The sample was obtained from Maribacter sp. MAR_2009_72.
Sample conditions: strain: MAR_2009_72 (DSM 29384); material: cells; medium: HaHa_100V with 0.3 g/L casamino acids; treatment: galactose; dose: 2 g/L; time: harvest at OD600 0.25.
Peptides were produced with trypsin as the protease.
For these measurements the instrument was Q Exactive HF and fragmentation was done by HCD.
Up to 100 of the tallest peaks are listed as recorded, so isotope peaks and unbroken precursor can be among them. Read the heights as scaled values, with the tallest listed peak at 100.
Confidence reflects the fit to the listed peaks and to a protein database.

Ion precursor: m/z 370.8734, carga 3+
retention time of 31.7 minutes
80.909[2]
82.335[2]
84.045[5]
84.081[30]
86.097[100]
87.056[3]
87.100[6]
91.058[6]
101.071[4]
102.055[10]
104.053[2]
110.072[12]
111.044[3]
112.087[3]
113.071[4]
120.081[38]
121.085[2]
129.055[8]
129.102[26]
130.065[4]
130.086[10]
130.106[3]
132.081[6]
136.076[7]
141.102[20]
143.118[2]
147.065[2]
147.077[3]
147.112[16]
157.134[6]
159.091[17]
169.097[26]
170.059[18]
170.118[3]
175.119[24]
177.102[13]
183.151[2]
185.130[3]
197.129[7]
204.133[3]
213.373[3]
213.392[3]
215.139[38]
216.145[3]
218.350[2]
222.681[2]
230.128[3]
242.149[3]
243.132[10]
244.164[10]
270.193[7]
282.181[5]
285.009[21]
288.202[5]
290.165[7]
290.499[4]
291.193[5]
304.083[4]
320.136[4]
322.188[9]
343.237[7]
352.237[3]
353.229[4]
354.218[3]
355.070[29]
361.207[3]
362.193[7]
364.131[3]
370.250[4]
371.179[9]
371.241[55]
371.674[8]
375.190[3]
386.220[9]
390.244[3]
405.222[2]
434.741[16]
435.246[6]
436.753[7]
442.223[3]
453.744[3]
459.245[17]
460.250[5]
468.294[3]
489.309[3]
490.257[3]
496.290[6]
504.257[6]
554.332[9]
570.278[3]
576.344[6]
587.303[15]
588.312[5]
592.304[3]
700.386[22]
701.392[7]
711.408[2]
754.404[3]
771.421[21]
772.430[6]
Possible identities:
- LEPALQHFR (secure)
Matched intensity: 50%
Bonds covered: 7 of 8
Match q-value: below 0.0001
Observed mass: 1109.598 Da
Order taken from the database: L1-E2
Interpreted peaks:
* 175.119 = y1
* 322.188 = y2
* 459.245 = y3
* 230.128 = y3^2+
* 587.303 = y4
* 700.386 = y5
* 771.421 = y6
* 386.220 = y6^2+
* 434.741 = y7^2+
* 290.165 = y7^3+
* 243.132 = b2
* 442.223 = y3-NH3
* 570.278 = y4-NH3
* 754.404 = y6-NH3
* 490.257 = y8-H2O^2+
* 215.139 = a2
* 141.102 = PA-CO internal
* 169.097 = PA internal
* 242.149 = LQ internal
* 282.181 = PAL internal
* 84.045 = immonium E-H2O
* 86.097 = immonium L/I
* 101.071 = immonium Q
* 102.055 = immonium E
* 110.072 = immonium H
* 112.087 = immonium R-NH3
* 120.081 = immonium F
* 87.100 = immonium L/I isotope
* 121.085 = immonium F isotope
* 290.499 = y7^3+ isotope
* 435.246 = y7^2+ isotope
* 460.250 = y3 isotope
* 588.312 = y4 isotope
* 701.392 = y5 isotope
* 772.430 = y6 isotope